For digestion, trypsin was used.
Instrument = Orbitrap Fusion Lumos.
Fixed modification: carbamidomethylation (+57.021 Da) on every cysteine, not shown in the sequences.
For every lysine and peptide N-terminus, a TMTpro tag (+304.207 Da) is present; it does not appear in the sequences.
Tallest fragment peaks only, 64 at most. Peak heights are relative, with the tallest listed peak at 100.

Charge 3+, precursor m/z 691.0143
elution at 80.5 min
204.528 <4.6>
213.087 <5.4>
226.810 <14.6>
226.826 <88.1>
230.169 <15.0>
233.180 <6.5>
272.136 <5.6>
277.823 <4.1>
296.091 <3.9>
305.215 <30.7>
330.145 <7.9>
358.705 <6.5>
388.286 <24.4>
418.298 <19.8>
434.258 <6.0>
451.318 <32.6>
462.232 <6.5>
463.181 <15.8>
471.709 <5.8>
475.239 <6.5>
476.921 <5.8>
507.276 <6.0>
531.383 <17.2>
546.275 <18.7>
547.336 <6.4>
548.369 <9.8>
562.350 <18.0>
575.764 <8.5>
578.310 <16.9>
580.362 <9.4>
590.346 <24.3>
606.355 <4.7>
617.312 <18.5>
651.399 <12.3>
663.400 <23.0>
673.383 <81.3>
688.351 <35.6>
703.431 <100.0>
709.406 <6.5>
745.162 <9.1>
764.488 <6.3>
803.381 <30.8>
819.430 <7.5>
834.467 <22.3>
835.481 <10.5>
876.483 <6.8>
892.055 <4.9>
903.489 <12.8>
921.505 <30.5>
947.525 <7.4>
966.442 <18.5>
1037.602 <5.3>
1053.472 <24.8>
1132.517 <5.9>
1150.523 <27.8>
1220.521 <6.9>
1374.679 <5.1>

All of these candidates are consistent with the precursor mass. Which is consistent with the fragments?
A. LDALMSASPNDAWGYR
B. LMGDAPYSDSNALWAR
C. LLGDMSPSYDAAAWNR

C: LLGDMSPSYDAAAWNR. Totals of matched b and y ions: 1 for A, 2 for B and 14 for C.

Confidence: 99%
Explained peaks: 703.431 (b4), 688.351 (y6), 803.381 (y7), 305.215 (intact tag), 921.505 (b6), 1150.523 (y10), 1053.472 (y9), 834.467 (b5), 418.298 (b1), 546.275 (y4), 617.312 (y5), 966.442 (y8), 531.383 (b2), 463.181 (internal PSYD), 903.489 (b6-H2O), 575.764 (y10(2+)), 1220.521 (y11-NH3), 475.239 (y3), 1132.517 (y10-H2O), 272.136 (y2-NH3)